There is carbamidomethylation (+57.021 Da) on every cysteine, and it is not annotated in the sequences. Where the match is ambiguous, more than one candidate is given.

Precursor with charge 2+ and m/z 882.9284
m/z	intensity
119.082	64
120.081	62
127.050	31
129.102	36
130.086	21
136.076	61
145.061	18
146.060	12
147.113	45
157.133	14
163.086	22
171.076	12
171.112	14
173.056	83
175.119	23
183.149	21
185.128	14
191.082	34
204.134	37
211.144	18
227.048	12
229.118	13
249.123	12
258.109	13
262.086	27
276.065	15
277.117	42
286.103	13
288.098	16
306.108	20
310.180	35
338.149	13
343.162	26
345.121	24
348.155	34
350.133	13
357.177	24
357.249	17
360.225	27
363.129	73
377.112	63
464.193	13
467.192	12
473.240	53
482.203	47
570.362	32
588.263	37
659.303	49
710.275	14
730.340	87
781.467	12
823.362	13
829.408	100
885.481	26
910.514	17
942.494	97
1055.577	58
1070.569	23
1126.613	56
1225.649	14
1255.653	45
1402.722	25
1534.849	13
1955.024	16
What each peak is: y1+ +K at 147.113; y3+ +YY at 473.240; y4+ +D at 588.263; y5+ +A at 659.303; y6+ +A at 730.340; y7+ +V at 829.408; y8+ +I at 942.494; y9+ +L at 1055.577; y10+ +A at 1126.613; y11+ +E at 1255.653; y12+ +F at 1402.722; b2+ +GD at 173.056; b3+ +W(kyn) at 363.129; b6+ +FEA at 710.275; b7+ +L at 823.362; y1-H2O+ at 129.102; y1-NH3+ at 130.086; b3-H2O+ at 345.121; a2+ at 145.061; internal AL-CO at 157.133; internal VA at 171.112; internal AL at 185.128; internal FE-CO at 249.123; internal AAD at 258.109; internal FE at 277.117; internal DW(kyn) at 306.108; internal W(kyn)F at 338.149; internal FEA at 348.155; internal ADY at 350.133; internal VAAD at 357.177; internal W(kyn)FE at 467.192; imm. F at 120.081; imm. Y at 136.076
Matches:
  GDW(kyn)FEALIVAADYYK: 0.90
Modified residues: oxidation to kynurenine on W3; Elemental formula: C84H117N17O25; Precursor mass error: +0.9 ppm; Explained intensity: 63%; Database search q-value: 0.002; Precursor neutral mass: 1763.842 Da; Order not shown by the fragments: G1-D2

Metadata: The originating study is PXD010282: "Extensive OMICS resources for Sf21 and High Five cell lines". Species listed for the study: Spodoptera frugiperda and Trichoplusia ni. Sample details: strain: Sf21; material: cells; extract: tryptic peptides, high pH reversed-phase prefractionated; method: MaxQuant Andromeda peak list, HCD FTMS. enzyme=trypsin. Fragment m/z values are singly charged equivalents where a charge could be assigned, and as recorded otherwise.